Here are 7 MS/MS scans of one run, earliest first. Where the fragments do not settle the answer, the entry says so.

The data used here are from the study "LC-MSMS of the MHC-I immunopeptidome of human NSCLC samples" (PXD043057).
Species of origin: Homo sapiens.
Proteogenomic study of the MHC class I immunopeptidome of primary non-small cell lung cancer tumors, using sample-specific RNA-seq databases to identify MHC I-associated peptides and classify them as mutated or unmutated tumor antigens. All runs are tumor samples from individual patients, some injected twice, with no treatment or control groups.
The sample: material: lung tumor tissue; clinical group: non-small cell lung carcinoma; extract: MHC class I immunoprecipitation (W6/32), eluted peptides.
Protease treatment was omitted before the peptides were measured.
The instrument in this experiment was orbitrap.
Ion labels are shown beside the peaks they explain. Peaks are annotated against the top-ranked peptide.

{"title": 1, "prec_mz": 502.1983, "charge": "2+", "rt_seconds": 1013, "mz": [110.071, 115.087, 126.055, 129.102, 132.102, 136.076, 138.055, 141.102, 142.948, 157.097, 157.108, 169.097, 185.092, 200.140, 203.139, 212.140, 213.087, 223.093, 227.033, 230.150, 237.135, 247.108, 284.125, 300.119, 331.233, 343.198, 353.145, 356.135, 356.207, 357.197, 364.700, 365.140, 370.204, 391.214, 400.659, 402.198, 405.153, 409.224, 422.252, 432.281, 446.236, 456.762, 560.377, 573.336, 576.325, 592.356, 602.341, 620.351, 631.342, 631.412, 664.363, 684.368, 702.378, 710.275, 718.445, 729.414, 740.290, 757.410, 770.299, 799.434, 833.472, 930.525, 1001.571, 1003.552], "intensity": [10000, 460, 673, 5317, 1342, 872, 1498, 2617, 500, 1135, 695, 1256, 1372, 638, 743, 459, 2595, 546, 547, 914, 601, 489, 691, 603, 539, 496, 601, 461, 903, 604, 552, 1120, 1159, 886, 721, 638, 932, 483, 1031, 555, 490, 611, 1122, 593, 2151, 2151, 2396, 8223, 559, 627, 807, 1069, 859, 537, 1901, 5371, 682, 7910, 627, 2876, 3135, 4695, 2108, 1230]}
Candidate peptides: unknown

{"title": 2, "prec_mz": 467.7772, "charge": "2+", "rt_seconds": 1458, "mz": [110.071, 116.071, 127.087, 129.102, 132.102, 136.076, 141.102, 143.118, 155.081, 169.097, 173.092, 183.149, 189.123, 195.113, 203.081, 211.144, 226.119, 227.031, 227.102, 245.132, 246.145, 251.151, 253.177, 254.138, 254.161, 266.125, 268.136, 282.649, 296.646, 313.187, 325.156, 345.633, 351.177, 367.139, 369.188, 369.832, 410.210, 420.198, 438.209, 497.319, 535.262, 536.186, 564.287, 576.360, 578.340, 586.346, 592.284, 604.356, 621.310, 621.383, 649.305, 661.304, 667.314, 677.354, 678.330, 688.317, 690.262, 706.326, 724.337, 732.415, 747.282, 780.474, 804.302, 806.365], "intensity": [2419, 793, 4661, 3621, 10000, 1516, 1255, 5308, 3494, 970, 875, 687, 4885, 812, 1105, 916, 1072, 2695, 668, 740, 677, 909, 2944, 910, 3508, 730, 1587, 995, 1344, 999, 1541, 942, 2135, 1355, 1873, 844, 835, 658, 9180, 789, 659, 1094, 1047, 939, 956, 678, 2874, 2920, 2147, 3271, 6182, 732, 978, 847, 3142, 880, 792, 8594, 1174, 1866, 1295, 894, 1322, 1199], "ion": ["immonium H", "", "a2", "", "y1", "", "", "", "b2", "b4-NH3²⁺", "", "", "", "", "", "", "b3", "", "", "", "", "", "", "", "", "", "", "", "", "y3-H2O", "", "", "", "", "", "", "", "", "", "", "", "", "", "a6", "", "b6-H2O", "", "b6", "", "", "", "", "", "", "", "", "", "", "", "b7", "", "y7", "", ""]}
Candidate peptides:
1) GPAKIHQAL | favoured, 65%

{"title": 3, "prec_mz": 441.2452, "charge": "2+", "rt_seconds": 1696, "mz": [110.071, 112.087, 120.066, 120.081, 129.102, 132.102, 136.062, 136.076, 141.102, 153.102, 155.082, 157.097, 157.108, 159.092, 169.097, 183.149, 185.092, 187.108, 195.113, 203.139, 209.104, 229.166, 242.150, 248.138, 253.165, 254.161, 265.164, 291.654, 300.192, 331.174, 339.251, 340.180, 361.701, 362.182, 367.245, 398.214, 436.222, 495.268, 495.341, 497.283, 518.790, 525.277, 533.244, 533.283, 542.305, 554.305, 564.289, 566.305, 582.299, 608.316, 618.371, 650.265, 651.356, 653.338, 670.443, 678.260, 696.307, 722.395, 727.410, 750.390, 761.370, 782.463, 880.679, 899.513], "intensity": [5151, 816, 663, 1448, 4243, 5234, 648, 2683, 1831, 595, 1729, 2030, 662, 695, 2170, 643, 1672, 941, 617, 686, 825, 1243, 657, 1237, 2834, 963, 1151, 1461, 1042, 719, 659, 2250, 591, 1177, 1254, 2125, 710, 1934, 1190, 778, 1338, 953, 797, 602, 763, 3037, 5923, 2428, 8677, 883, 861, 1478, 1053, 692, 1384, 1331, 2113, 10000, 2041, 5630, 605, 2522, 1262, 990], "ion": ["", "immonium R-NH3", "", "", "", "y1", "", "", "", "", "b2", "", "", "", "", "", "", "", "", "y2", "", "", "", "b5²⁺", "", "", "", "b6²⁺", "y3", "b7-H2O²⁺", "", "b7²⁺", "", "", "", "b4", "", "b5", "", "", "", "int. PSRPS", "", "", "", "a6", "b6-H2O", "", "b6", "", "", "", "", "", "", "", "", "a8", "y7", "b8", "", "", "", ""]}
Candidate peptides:
1) GPSRPSPAL | probable, 95%

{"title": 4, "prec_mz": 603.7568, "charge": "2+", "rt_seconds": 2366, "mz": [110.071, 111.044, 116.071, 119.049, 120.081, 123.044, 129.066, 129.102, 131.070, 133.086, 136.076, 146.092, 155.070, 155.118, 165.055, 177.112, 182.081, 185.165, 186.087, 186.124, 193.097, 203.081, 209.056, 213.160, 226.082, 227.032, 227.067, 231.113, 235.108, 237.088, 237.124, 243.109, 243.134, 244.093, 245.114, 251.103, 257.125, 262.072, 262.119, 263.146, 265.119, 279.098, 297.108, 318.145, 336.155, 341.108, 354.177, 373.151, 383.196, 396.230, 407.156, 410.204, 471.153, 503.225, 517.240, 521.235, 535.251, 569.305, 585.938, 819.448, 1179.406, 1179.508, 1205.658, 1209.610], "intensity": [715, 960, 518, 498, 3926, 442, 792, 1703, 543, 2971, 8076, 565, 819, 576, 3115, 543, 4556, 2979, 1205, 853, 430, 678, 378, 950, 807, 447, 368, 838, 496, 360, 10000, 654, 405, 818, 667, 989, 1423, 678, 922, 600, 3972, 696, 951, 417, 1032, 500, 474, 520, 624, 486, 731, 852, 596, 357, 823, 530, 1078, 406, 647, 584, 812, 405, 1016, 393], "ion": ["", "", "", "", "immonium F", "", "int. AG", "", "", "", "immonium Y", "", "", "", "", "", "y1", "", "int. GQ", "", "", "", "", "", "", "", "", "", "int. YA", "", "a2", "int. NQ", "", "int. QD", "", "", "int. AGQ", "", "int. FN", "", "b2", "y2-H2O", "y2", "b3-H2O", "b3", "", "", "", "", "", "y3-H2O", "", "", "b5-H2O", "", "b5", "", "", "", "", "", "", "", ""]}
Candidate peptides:
1) TYAGQFNQDY | probable, 90%

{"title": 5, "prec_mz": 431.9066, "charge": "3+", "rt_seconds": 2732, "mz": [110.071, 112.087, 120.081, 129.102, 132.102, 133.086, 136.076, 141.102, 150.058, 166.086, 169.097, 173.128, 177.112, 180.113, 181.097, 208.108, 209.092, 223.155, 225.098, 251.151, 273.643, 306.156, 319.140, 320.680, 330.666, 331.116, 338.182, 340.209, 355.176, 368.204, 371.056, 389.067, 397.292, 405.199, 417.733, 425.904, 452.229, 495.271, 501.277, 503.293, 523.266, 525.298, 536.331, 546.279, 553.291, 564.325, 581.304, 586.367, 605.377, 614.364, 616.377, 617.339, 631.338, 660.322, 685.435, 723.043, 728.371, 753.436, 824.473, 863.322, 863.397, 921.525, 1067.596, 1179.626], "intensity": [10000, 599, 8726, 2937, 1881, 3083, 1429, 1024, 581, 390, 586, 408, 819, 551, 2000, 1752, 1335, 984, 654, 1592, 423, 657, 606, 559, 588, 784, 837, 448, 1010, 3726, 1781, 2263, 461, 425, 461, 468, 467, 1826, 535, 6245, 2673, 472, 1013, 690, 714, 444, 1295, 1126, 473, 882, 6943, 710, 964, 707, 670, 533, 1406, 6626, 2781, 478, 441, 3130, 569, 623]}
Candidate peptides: unidentified

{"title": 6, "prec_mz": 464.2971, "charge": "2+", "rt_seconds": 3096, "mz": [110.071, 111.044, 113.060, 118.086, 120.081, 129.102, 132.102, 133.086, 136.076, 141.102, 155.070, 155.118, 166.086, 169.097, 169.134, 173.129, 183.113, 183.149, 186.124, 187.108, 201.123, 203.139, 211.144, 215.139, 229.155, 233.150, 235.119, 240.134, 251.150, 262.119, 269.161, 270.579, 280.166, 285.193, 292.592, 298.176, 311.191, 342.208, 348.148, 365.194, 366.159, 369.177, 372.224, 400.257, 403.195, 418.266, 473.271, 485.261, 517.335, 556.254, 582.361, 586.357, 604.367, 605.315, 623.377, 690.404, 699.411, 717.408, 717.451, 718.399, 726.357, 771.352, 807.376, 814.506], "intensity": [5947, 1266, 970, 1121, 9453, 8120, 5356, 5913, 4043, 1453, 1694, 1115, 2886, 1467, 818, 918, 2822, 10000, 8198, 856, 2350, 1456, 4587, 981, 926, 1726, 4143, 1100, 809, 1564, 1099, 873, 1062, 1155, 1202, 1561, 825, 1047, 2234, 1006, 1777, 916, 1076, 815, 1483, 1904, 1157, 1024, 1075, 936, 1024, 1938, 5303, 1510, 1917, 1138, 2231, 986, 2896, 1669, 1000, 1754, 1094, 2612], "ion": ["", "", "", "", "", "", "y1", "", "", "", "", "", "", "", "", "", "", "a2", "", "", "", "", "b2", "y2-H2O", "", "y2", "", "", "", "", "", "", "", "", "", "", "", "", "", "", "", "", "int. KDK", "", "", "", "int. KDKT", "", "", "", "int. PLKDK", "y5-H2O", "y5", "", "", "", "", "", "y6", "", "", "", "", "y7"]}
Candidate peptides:
1) IPLKDKTL | probable, 85%

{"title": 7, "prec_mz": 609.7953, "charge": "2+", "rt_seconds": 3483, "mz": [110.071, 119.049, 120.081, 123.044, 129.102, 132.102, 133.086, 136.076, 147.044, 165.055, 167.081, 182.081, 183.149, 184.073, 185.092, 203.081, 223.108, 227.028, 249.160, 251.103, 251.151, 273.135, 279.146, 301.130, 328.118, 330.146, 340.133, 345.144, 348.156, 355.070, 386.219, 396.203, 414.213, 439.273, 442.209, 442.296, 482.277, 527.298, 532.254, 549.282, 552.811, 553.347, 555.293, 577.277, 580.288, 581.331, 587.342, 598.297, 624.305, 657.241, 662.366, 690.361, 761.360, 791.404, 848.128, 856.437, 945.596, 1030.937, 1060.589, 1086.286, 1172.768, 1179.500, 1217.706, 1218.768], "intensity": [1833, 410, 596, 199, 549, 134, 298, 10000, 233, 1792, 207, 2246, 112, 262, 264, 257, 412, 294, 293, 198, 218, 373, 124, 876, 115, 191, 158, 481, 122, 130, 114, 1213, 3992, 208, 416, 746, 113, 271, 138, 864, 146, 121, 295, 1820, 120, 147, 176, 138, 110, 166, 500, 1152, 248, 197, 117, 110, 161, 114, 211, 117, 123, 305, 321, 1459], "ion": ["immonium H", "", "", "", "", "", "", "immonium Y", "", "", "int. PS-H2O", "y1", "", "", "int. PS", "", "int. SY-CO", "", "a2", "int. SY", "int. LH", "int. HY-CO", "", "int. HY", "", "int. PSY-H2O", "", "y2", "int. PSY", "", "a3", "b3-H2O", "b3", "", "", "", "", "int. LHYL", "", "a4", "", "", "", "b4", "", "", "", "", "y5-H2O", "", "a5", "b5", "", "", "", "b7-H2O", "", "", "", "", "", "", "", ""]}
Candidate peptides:
1) YLHYLPSYY | probable, 90%